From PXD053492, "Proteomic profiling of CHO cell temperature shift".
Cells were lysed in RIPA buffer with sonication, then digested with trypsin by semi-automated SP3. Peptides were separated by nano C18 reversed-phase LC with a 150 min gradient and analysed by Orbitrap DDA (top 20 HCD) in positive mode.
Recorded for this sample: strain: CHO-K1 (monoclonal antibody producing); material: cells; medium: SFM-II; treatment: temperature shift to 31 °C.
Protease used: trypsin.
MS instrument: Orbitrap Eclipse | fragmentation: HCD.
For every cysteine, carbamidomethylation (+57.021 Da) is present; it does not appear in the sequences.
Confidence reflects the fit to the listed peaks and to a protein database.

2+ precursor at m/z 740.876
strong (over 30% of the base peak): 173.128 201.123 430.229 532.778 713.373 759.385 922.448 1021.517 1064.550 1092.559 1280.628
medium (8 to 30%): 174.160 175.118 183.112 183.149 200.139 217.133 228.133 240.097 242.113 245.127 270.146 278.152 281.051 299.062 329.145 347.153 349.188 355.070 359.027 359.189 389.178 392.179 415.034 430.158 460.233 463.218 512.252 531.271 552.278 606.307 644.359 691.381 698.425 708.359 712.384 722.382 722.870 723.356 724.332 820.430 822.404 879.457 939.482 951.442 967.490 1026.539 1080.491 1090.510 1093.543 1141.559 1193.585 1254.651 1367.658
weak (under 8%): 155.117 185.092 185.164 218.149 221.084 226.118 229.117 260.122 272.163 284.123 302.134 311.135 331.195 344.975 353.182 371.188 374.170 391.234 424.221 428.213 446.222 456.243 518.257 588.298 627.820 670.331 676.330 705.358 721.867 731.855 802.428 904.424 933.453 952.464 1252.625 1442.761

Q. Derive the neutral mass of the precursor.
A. Mass (neutral) 1479.737 Da, computed as (m/z − 1.00728) × 2.

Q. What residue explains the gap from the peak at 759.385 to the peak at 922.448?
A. gap=163.063; residue=tyrosine (Y); residue mass=163.063

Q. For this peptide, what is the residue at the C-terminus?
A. Lysine, symbol K.

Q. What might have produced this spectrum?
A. LSSTAVYDLTPGEK
Probability correct: 0.99
Not ruled out: none close

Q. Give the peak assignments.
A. 173.128 -> a2 | 183.112 -> b2-H2O | 201.123 -> b2 | 242.113 -> STA-H2O internal | 260.122 -> STA internal | 270.146 -> b3-H2O | 284.123 -> PGE internal | 347.153 -> SSTA internal | 359.189 -> STAV internal | 371.188 -> b4-H2O | 392.179 -> YDL internal | 430.229 -> y4 | 460.233 -> b5 | 531.271 -> y5 | 588.298 -> y11-H2O²⁺ | 644.359 -> y6 | 722.382 -> b7 | 759.385 -> y7 | 904.424 -> y8-H2O | 922.448 -> y8 | 1021.517 -> y9 | 1092.559 -> y10 | 1193.585 -> y11 | 1280.628 -> y12 | 1367.658 -> y13
Apparently also in the isolation window: NILDFPQHVSPSK (2+, m/z 741.39): 228.133 -> b2 | 331.195 -> y3 | 456.243 -> b4 | 1064.550 -> b9 | 1141.559 -> y10